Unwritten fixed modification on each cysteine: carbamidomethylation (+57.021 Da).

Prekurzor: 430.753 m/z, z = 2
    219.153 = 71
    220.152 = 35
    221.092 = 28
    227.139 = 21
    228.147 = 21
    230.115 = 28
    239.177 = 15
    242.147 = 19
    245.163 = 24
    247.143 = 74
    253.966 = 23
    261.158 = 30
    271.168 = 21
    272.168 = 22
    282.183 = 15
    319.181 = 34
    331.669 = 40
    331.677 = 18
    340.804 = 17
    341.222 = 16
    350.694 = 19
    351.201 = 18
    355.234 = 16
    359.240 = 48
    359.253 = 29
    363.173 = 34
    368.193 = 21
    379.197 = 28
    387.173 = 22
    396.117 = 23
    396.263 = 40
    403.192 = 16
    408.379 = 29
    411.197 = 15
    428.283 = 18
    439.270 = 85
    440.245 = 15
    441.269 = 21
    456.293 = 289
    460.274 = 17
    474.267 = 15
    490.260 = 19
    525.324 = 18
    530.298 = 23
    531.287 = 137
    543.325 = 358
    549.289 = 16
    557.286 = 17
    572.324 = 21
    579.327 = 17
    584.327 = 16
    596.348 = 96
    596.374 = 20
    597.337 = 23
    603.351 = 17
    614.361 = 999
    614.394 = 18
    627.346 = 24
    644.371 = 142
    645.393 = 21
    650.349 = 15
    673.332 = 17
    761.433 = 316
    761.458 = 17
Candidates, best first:
  VFASPLAR: 99%
Intensity explained: 65%; Bonds covered: 5 of 7; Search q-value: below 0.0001; Protein's organism: Brucella abortus
What each peak is:
614.36: y6
543.33: y5
761.43: y7
456.29: y4
596.35: y6-H2O
439.27: y4-NH3
247.14: b2
219.15: a2
359.24: y3
597.34: b6-H2O
272.17: y5 2+
228.15: y2-H2O
525.32: y5-H2O
282.18: PLA internal

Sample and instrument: The specimen is from Brucella abortus. Conditions of this sample: material: cell lysate; extract: Strep-tag affinity pull-down of MpcA (MagStrep XT beads). Protease for the digest: trypsin. Instrument of acquisition: timsTOF Pro.